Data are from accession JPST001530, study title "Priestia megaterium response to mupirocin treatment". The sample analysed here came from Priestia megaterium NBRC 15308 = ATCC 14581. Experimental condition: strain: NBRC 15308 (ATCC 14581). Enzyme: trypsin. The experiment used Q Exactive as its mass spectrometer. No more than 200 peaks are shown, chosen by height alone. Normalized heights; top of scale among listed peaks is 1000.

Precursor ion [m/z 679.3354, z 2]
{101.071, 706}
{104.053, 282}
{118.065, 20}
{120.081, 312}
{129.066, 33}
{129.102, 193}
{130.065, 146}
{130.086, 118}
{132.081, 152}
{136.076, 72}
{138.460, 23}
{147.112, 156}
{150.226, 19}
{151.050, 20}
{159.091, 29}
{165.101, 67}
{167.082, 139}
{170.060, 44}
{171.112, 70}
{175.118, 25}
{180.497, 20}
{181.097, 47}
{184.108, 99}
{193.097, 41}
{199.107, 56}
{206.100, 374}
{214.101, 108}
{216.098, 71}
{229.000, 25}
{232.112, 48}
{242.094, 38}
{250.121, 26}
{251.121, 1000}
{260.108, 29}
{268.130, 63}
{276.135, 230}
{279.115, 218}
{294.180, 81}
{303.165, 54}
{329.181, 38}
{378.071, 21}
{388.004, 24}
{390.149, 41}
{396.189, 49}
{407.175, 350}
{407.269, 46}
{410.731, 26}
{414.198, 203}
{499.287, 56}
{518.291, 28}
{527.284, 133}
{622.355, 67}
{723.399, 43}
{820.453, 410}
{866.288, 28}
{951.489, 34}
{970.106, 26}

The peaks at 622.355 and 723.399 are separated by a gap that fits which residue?
Taking the difference yields 101.044, in agreement with threonine (T), residue mass 101.048.

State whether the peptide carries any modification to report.
None.

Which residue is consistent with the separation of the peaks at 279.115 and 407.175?
The spacing of 128.060 matches glutamine (Q), whose residue mass is 128.059.

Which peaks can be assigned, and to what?
147.11 y(1) +K, 294.18 y(2) +F, 622.36 y(5) +SQI, 723.40 y(6) +T, 820.45 y(7) +P, 410.73 y(7)^2+, 951.49 y(8) +M, 279.12 b(2) +MF, 407.18 b(3) +Q, 129.10 y(1)-18, 130.09 y(1)-17, 518.29 y(4)-17, 303.17 y(5)-17^2+, 390.15 b(3)-17, 251.12 a(2), 171.11 PT-28 internal, 181.10 PT-18 internal, 199.11 PT internal, 216.10 SQ internal, 232.11 QM-28 internal, 260.11 QM internal, 276.14 FQ internal, 329.18 SQI internal, 414.20 PTSQ internal, 527.28 PTSQI internal, 101.07 imm. Q, 104.05 imm. M, 120.08 imm. F

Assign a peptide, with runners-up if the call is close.
MFQMPTSQIFK
Probability correct: 99%

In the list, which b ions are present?
b2 and b3.

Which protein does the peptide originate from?
Shikimate kinase (aroK, A0A0B6AKD1), residues 48 to 58.